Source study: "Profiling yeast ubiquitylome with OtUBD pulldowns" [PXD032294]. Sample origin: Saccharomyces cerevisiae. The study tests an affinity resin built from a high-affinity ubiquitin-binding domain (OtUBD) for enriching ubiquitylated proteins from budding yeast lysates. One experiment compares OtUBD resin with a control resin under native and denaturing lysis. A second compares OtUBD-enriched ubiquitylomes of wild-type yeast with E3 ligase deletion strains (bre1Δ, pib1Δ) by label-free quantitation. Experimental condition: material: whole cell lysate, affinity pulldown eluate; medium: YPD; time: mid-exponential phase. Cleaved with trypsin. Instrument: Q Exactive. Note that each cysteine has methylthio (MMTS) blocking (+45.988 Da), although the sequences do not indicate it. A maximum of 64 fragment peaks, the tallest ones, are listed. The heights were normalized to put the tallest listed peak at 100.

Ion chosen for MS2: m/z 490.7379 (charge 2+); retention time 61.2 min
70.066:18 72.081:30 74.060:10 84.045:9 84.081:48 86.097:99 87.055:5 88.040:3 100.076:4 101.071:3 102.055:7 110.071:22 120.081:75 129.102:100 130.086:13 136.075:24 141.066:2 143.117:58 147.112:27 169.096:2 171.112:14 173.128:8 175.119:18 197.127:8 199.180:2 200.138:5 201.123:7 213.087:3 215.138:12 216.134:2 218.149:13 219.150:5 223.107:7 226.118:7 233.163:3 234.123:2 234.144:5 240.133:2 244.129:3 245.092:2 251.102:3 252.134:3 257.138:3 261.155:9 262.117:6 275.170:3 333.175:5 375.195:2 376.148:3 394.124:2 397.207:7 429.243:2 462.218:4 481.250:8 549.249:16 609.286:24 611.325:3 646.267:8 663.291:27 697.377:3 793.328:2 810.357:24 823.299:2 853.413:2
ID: GLFNSEDAK
Estimated probability: 0.99
Modified residues: none
Theoretical neutral mass: 979.4611 Da
Intensity explained: 68%
Bonds covered: 7 of 8
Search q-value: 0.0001
Protein match: Midasin (MDN1, Q12019)
Organism: Saccharomyces cerevisiae
Neutral mass: 979.461 Da
Order not shown by the fragments: G1-L2
Annotation:
m/z 84.045: immonium E-H2O
m/z 84.081: immonium K-NH3
m/z 86.097: immonium L/I
m/z 87.055: immonium N
m/z 88.040: immonium D
m/z 102.055: immonium E
m/z 120.081: immonium F
m/z 129.102: y1-H2O
m/z 130.086: y1-NH3
m/z 143.117: a2
m/z 147.112: y1
m/z 171.112: b2
m/z 200.138: y2-H2O
m/z 201.123: y2-NH3
m/z 218.149: y2
m/z 219.150: y2 M+1
m/z 234.123: internal FN-CO
m/z 262.117: internal FN
m/z 333.175: y3
m/z 462.218: y4
m/z 549.249: y5
m/z 646.267: y6-NH3
m/z 663.291: y6
m/z 793.328: y7-NH3
m/z 810.357: y7